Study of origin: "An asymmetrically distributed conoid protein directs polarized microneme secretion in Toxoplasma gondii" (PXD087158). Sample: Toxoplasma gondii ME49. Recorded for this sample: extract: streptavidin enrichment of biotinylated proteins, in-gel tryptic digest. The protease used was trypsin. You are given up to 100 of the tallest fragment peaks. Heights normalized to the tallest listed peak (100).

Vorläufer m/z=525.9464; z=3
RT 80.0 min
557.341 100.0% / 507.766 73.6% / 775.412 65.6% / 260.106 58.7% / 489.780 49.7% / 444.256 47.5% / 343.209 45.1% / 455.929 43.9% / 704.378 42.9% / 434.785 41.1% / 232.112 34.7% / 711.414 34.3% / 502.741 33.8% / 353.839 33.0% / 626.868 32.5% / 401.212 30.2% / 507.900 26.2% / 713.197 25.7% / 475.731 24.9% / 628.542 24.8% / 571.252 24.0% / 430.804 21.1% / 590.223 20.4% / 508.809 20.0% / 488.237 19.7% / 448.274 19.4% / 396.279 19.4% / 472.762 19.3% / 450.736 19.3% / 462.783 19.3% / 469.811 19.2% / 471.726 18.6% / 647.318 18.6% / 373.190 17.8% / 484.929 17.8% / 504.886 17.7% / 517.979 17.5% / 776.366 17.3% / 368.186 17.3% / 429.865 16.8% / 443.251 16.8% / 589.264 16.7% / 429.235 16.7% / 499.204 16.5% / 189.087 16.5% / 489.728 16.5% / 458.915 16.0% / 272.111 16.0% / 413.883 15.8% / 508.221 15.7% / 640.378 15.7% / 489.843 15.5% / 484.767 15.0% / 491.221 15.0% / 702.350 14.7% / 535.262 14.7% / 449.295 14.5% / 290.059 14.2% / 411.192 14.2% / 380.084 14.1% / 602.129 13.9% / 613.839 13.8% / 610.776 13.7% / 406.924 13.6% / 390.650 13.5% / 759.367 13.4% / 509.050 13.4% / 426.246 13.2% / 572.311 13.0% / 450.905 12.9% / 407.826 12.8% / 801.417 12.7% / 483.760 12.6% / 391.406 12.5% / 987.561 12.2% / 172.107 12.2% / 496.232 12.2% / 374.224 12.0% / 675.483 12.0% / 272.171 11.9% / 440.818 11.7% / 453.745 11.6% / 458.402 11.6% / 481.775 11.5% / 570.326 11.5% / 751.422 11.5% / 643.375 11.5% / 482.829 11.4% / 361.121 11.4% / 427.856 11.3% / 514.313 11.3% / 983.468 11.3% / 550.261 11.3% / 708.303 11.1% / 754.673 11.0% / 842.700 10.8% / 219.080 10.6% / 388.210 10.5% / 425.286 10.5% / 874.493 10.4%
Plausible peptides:
1) C[+57.0215]VISEIVAM[+15.9949]LTPAR (prob. 99%)
Matched intensity: 30%
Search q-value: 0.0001
Measured neutral mass: 1574.817 Da
Residues whose order the peaks leave open: C1-V2, S4-E5, P12-R14
Fragment annotation: 343.209: y3+, 172.107: y3++, 444.256: y4+, 557.341: y5+, 704.378: y6+, 775.412: y7+, 388.210: y7++, 987.561: y9+, 260.106: b2+, 373.190: b3+, 589.264: b5+, 702.350: b6+, 801.417: b7+, 426.246: y4-H2O+, 640.378: y6-CH4SO+, 711.414: y7-CH4SO+, 429.235: y8-NH3++, 571.252: b5-H2O+, 232.112: a2+, 443.251: int ISEI